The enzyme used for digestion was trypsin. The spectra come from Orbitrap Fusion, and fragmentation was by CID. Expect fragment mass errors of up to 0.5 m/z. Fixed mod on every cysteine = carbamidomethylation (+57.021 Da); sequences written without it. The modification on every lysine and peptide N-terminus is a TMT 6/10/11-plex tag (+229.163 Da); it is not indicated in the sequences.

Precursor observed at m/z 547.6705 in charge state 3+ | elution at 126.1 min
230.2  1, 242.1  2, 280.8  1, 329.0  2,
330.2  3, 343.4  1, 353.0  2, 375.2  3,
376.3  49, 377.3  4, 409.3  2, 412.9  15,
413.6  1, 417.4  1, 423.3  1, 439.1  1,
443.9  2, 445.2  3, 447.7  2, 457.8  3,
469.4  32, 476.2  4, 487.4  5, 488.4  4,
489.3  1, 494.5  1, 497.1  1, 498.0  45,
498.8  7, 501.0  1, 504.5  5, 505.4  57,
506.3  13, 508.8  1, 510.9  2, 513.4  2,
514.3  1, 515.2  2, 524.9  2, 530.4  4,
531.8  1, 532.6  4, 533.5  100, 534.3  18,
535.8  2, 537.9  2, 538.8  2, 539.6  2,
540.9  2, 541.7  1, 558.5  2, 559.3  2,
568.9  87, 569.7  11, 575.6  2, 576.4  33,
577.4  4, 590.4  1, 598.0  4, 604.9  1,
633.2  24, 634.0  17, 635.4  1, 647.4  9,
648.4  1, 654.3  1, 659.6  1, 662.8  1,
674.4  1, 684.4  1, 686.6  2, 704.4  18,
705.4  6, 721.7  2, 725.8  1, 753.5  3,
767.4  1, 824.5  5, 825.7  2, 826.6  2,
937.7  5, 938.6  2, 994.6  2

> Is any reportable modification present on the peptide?
Negative.

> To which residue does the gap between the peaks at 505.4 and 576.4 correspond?
The match is alanine (A): gap 71.0, residue mass 71.0.

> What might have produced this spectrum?
1) VPEVVALGAAEK - 99%

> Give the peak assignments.
- 376.3: y1
- 377.3: y1 M+1
- 412.9: b6 2+
- 469.4: b7 2+
- 487.4: y2-H2O
- 498.0: b8 2+
- 505.4: y2
- 506.3: y2 M+1
- 533.5: b9 2+
- 568.9: b10 2+
- 576.4: y3
- 577.4: y3 M+1
- 633.2: b11 2+
- 647.4: y4
- 648.4: y4 M+1
- 704.4: y5
- 705.4: y5 M+1
- 753.5: b5
- 824.5: b6
- 937.7: b7
- 938.6: b7 M+1
- 994.6: b8

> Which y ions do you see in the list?
y1, y2, y3, y4 and y5.